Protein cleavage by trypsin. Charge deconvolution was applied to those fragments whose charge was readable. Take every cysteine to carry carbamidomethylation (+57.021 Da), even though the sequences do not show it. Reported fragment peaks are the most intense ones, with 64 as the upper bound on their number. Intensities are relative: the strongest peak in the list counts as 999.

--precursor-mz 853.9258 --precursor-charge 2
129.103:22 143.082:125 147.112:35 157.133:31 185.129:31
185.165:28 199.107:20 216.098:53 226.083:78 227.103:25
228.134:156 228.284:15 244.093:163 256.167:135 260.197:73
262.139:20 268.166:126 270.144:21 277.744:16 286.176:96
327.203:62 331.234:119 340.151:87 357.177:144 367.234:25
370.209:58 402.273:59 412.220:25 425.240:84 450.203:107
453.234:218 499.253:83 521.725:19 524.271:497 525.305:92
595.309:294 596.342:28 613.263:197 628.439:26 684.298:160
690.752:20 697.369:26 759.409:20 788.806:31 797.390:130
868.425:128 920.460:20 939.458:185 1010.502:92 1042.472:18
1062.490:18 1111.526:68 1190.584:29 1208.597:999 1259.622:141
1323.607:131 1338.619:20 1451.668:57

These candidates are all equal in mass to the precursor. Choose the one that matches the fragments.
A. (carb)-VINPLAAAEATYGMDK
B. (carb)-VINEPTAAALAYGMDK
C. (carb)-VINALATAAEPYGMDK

Best fit: B
Number of matched b and y ions: 8 for A, 16 for B and 8 for C.

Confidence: 0.85
Peak labels: 147.112 is y1, 262.139 is y2, 450.203 is y4, 613.263 is y5, 684.298 is y6, 797.390 is y7, 868.425 is y8, 939.458 is y9, 1010.502 is y10, 1111.526 is y11, 1208.597 is y12, 1451.668 is y14, 143.082 is b1, 256.167 is b2, 370.209 is b3, 499.253 is b4, 129.103 is y1-18, 1190.584 is y12-18, 157.133 is internal-AL-28, 185.129 is internal-AL, 199.107 is internal-PT, 216.098 is internal-NE-28, 226.083 is internal-NE-18, 227.103 is internal-EP, 228.134 is internal-IN, 244.093 is internal-NE, 270.144 is internal-PTA, 327.203 is internal-AAAL, 357.177 is internal-INE, 412.220 is internal-PTAAA, 525.305 is internal-PTAAAL